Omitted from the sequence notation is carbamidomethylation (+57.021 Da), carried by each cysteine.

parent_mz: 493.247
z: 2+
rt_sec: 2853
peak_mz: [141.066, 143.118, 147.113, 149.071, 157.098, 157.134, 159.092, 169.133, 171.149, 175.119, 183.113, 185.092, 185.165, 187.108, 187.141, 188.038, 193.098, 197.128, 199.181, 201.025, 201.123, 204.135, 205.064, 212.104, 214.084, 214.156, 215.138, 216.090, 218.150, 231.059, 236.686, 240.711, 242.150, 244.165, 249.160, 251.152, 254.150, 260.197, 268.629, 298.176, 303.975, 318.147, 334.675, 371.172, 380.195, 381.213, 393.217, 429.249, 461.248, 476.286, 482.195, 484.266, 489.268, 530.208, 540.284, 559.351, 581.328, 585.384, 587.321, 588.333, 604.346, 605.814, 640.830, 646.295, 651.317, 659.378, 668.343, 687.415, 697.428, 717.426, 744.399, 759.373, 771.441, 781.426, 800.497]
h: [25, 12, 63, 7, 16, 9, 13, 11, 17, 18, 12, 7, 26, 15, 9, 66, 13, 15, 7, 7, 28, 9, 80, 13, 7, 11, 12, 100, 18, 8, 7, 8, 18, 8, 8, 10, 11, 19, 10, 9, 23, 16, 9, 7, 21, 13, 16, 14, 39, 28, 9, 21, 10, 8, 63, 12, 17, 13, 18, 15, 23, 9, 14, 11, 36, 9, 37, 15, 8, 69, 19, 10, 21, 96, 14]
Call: GM[Oxidation]LQFM[Oxidation]VK 99%
Monoisotopic mass: 984.4773 Da | Intensity explained: 40% | Cleavages seen: 5 of 7 | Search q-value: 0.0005 | Organism: Bos taurus | Measured neutral mass: 984.479 Da | Residues the ladder does not order: G1-M2, M6-V7
Fragment annotation:
- y1 +K, 147.113
- y3 +M[Oxidation]V, 393.217
- y4 +F, 540.284
- y5 +Q, 668.343
- y5^2+, 334.675
- y6 +L, 781.426
- b2 +GM[Oxidation], 205.064
- b3 +L, 318.147
- y4-64, 476.286
- y5-64, 604.346
- y5-17, 651.317
- y6-64, 717.426
- b2-64, 141.066
- b3-64, 254.150
- p-64^2+, 461.248
Another precursor seems to contribute: SPLQSVVVR (2+), giving y1 175.119, b2 185.092, b3 298.176, y5 559.351, y6 687.415, y7 800.497

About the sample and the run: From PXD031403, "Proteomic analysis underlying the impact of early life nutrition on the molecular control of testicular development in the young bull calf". Sample organism: Bos taurus. The sample: material: testes parenchyma. The digestion used trypsin. Mass spectrometer Q Exactive, fragmentation HCD.